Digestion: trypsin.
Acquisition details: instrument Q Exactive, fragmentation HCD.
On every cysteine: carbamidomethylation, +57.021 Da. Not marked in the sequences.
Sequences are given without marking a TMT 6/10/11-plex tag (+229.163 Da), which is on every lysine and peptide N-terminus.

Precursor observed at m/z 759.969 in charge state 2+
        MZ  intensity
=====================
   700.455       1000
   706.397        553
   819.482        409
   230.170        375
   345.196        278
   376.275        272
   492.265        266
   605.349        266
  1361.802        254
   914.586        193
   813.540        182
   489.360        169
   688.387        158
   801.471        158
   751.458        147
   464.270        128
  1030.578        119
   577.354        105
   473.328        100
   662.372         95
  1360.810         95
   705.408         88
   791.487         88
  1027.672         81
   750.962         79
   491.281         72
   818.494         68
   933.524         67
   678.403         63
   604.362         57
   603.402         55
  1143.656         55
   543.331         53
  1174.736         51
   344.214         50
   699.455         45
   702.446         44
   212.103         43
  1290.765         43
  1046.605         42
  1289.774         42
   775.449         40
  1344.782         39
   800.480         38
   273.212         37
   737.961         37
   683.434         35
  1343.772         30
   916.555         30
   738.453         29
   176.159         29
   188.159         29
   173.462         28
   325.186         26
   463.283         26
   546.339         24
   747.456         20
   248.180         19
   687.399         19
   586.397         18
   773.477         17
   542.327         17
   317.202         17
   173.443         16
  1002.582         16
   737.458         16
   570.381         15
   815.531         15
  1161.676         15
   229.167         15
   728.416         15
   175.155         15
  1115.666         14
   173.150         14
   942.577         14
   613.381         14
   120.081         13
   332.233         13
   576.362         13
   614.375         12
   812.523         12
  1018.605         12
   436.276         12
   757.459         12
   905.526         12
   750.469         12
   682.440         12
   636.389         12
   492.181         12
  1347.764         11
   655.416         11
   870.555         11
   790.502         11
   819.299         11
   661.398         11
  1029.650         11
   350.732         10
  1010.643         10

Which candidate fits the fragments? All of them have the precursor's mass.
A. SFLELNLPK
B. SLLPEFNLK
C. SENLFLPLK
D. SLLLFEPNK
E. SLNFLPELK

Which one? A, SFLELNLPK. Matched b and y ions per candidate: 14 for A, 7 for B, 6 for C, 3 for D and 5 for E.

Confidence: 99%
Matched peaks: 120.081 [imm. F], 230.170 [tag ion], 317.202 [b1], 325.186 [NLP internal], 350.732 [y4++], 376.275 [y1], 436.276 [a2], 463.283 [y6-NH3++], 464.270 [b2], 473.328 [y2], 577.354 [b3], 678.403 [a4], 682.440 [y4-H2O], 683.434 [y4-NH3], 688.387 [b4-H2O], 700.455 [y4], 706.397 [b4], 750.962 [p-H2O++], 751.458 [p-NH3++], 791.487 [a5], 801.471 [b5-H2O], 813.540 [y5], 819.482 [b5], 905.526 [a6], 933.524 [b6], 942.577 [y6], 1046.605 [b7], 1115.666 [a8], 1143.656 [b8]
Probable co-eluting peptide: NFLTLPNIK, charge 2, m/z 759.47; its peaks: 489.360 [y2], 491.281 [b2], 603.402 [y3], 604.362 [b3], 705.408 [b4], 818.494 [b5], 914.586 [y6], 1027.672 [y7], 1174.736 [y8]